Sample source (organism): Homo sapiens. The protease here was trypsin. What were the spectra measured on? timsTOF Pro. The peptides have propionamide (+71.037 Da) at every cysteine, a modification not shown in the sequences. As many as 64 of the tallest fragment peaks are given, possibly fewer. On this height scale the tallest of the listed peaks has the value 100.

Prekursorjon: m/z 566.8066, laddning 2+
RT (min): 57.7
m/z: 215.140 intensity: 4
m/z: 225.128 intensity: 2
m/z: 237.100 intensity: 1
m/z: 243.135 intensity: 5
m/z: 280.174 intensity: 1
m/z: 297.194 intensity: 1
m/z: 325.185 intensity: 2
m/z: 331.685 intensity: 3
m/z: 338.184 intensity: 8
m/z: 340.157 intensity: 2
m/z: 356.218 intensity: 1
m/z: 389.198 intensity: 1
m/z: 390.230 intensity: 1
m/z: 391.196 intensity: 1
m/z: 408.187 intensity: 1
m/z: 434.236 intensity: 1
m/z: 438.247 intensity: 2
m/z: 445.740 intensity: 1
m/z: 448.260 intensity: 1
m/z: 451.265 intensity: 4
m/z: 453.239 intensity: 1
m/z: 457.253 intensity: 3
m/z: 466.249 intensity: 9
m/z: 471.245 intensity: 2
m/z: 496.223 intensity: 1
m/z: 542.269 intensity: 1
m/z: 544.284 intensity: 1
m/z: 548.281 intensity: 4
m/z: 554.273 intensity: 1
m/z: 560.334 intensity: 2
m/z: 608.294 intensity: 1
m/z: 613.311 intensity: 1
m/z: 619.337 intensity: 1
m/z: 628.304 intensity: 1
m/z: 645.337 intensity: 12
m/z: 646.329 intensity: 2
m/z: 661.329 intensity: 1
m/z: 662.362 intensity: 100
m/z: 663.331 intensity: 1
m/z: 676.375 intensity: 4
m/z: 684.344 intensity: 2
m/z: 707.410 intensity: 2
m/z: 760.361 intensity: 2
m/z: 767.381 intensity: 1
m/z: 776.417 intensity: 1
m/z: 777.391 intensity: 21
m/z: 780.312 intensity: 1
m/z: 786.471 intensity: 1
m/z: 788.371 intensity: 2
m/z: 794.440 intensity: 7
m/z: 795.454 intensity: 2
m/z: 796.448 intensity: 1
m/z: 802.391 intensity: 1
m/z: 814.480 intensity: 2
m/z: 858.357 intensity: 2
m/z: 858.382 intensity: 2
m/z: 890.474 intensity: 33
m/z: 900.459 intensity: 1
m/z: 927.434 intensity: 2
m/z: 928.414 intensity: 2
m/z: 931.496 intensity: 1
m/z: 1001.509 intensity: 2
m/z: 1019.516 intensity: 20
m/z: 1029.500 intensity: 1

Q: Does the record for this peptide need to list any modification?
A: No, none to report.

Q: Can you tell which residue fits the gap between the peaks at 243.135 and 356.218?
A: With a residue mass of 113.084, leucine or isoleucine (L/I) matches the gap of 113.083.

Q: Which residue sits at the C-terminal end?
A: R = arginine.

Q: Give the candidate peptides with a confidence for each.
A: LELDPNLYR (99%)

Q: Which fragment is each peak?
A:
338.184,y2
451.265,y3
662.362,y5
331.685,y5^2+
777.391,y6
389.198,y6^2+
890.474,y7
445.740,y7^2+
1019.516,y8
243.135,b2
356.218,b3
471.245,b4
434.236,y3-NH3
548.281,y4-NH3
645.337,y5-NH3
760.361,y6-NH3
1001.509,y8-H2O
453.239,b4-H2O
215.140,a2
325.185,internal PNL
391.196,internal NLY